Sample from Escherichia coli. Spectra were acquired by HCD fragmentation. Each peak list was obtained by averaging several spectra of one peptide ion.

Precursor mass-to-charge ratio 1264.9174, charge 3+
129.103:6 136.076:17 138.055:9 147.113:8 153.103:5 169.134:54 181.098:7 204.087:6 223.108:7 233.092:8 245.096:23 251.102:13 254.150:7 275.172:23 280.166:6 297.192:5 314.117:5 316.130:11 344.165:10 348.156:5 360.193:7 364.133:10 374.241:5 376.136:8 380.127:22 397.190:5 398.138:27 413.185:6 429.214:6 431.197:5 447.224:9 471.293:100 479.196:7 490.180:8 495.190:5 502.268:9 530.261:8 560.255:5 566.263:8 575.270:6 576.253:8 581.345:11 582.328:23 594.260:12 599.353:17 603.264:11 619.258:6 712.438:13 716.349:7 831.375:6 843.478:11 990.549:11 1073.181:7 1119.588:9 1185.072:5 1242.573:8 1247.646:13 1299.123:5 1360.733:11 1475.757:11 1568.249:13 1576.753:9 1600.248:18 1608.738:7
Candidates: {"YSM(+15.99)PVPMM(+15.99)NIIN(+0.98)GGEHADNNVDIQEFMIQPVGAK": "about even", "YSM(+15.99)PVPM(+15.99)MNIIN(+0.98)GGEHADNNVDIQEFMIQPVGAK": "about even"}
Same sequence; the site is what is uncertain.
Annotation (best match): y1 147.11, y3 275.17, y4 374.24, y5 471.29, y6 599.35, y7 712.44, y8 843.48, y9 990.55, y10 1119.59, y11 1247.65, y12 1360.73, y13 1475.76, y22 2+ 1185.07, y23 2+ 1242.57, y24 2+ 1299.12, y29 2+ 1600.25, b2 251.10, b3 398.14, b4 495.19, b5 594.26, y1-H2O 129.10, y6-NH3 582.33, y29-CH4SO 2+ 1568.25, b2-H2O 233.09, b3-H2O 380.13, b4-CH4SO 431.20, b5-CH4SO 530.26, b5-H2O 576.25, a2 223.11, a5 566.26, internal M(+15.99)P 245.10, internal PVG 254.15, internal M(+15.99)PV 344.17, internal PMM(+15.99) 376.14, internal PMM(+15.99)N 490.18, internal PMM(+15.99)NI 603.26, internal PMM(+15.99)NII 716.35, imm(Y) 136.08